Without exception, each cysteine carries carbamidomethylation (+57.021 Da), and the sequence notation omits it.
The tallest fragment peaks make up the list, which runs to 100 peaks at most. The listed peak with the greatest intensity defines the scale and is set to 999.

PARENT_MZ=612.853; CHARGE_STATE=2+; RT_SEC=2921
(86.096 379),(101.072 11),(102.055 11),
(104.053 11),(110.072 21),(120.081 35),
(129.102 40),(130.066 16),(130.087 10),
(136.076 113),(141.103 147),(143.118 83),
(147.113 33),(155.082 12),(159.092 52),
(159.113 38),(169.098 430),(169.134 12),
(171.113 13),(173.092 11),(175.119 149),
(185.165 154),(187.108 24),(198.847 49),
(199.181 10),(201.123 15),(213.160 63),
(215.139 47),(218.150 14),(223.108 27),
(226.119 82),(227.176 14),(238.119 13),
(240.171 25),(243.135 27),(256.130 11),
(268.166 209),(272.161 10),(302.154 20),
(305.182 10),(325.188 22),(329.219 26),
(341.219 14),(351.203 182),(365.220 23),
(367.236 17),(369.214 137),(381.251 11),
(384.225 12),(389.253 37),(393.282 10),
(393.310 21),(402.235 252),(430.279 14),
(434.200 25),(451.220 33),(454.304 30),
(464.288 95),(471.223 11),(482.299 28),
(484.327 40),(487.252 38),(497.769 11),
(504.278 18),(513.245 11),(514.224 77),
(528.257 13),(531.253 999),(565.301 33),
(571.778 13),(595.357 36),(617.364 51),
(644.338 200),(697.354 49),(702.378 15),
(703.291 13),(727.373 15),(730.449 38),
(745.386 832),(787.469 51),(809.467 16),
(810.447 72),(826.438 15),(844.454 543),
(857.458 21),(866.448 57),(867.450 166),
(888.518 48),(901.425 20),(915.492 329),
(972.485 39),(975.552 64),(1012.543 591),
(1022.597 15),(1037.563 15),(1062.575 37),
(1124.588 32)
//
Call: VLPAVTIPGSDR [99%]
Monoisotopic mass: 1223.6874 Da
Backbone bonds with an ion: 8 of 11
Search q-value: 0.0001
From protein: Uncharacterized protein (FUT82_15435, A0A0B7GUU1)
Precursor neutral mass: 1223.691 Da
Stretches of unproven order: V1-L2, G9-D11
Marked peaks: 86.096 = imm(L/I); 141.103 = int. PA-CO; 143.118 = int. AV-CO; 155.082 = int. PG; 169.098 = int. PA; 171.113 = int. AV; 175.119 = y1; 185.165 = a2; 201.123 = int. VT; 213.160 = b2; 215.139 = int. TI; 268.166 = int. PAV; 272.161 = int. AVT; 369.214 = int. PAVT; 381.251 = b4; 434.200 = y4; 482.299 = int. PAVTI; 497.769 = y10-H2O++; 513.245 = y5-H2O; 514.224 = y5-NH3; 531.253 = y5; 644.338 = y6; 727.373 = y7-H2O; 745.386 = y7; 826.438 = y8-H2O; 844.454 = y8; 915.492 = y9; 1012.543 = y10
Likely interfering peptide: VSGIGLMYPSAK (2+, m/z 611.83): 147.113 = y1; 187.108 = b2; 218.150 = y2; 305.182 = y3; 402.235 = y4; 565.301 = y5; 866.448 = y8

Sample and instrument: Conditions of this sample: organism: Treponema phagedenis; material: cell pellet. Enzymatic digestion was performed using trypsin. The instrument used was Q Exactive.